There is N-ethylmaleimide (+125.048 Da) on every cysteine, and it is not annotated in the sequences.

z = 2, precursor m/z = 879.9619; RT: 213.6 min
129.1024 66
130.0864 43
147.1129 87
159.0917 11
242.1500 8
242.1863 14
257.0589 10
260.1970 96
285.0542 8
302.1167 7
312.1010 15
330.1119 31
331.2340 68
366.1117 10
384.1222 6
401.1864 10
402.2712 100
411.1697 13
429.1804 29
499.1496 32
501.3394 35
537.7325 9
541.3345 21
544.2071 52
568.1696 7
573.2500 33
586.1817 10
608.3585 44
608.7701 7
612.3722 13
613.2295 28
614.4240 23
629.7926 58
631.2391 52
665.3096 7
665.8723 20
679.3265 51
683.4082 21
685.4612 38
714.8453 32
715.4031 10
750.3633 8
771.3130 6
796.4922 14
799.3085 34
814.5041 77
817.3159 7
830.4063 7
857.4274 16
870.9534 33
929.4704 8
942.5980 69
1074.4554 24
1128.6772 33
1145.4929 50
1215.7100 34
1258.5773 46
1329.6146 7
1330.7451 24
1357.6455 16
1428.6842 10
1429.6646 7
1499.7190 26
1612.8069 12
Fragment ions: 129.1024 is y1-H2O+, 130.0864 is y1-NH3+, 147.1129 is y1+, 159.0917 is imm(W), 242.1500 is internal-VAA, 242.1863 is y2-H2O+, 260.1970 is y2+, 302.1167 is a2+, 312.1010 is b2-H2O+, 330.1119 is b2+, 331.2340 is y3+, 401.1864 is a3+, 402.2712 is y4+, 411.1697 is b3-H2O+, 429.1804 is b3+, 501.3394 is y5+, 537.7325 is b8++, 544.2071 is b4+, 573.2500 is b9++, 608.3585 is y11++, 613.2295 is b5-H2O+, 614.4240 is y6+, 629.7926 is b10++, 631.2391 is b5+, 665.8723 is y12++, 679.3265 is b11++, 685.4612 is y7+, 714.8453 is b12++, 715.4031 is y13++, 750.3633 is b13++, 796.4922 is y8-H2O+, 799.3085 is b6-H2O+, 814.5041 is y8+, 817.3159 is b6+, 870.9534 is prec-H2O++, 942.5980 is y9+, 1074.4554 is b8+, 1128.6772 is y10+, 1145.4929 is b9+, 1215.7100 is y11+, 1258.5773 is b10+, 1330.7451 is y12+, 1357.6455 is b11+, 1428.6842 is b12+, 1499.7190 is b13+, 1612.8069 is b14+
Proposed sequence: CTVDSWKEALVAALK (prob. 99%)
Mods: only the fixed ones
Theoretical neutral mass: 1757.9022 Da
Precursor mass error: +4.0 ppm
Bond coverage: 13 of 14
Protein's organism: Drosophila melanogaster

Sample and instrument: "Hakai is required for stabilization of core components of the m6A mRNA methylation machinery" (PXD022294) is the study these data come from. The biological source of the sample is Drosophila melanogaster. Conditions of this sample: strain: S2R+; material: cells; genotype: control knockdown (lacZ dsRNA). The digestion used trypsin. Fragment spectra were generated by HCD and measured on Q Exactive Plus.